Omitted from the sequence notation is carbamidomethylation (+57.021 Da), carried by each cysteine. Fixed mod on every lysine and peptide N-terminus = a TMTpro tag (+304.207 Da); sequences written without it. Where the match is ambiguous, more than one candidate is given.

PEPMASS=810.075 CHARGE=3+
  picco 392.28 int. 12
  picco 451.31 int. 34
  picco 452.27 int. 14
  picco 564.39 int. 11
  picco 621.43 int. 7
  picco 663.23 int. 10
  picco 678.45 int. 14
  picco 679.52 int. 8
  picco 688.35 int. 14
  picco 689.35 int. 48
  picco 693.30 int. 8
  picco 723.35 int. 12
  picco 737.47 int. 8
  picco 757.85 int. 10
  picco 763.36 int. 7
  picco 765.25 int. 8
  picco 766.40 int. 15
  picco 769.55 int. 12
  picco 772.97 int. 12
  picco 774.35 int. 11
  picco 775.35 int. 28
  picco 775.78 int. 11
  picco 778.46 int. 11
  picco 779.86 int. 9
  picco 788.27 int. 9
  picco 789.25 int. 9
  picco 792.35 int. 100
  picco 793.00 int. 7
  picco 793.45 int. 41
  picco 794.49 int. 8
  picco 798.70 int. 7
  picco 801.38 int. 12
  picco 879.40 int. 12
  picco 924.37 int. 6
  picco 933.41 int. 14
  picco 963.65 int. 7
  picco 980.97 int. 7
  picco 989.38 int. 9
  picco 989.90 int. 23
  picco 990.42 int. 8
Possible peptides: {"SPSGDGSSADGGGEGLDGGLK": "90%"}
Modifications: only the fixed ones; Elemental formula: C87[13C]14H164N24[15N]4O40; Theoretical neutral mass: 2427.2011 Da; Bond coverage: 7 of 20; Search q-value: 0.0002; Source protein: Integral membrane protein (KY5_3601c, A0A291QAA5)
Matched peaks: 392.28 -> b1 | 451.31 -> y1 | 564.39 -> y2 | 621.43 -> y3 | 678.45 -> y4 | 679.52 -> y4 iso1 | 793.45 -> y5 | 794.49 -> y5 iso1 | 963.65 -> y7 | 989.90 -> b20²⁺

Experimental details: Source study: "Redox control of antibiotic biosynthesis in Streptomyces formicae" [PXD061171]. Sample from Streptomyces formicae. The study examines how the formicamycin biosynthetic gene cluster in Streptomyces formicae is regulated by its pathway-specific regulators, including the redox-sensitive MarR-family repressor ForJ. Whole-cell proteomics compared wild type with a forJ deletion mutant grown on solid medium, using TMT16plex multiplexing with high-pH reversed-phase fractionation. The sample: material: whole-cell biomass; medium: SFM agar; time: 5 days growth. The proteins had been digested by trypsin. Measured on Orbitrap Eclipse (CID). Expect fragment mass errors of up to 0.5 m/z.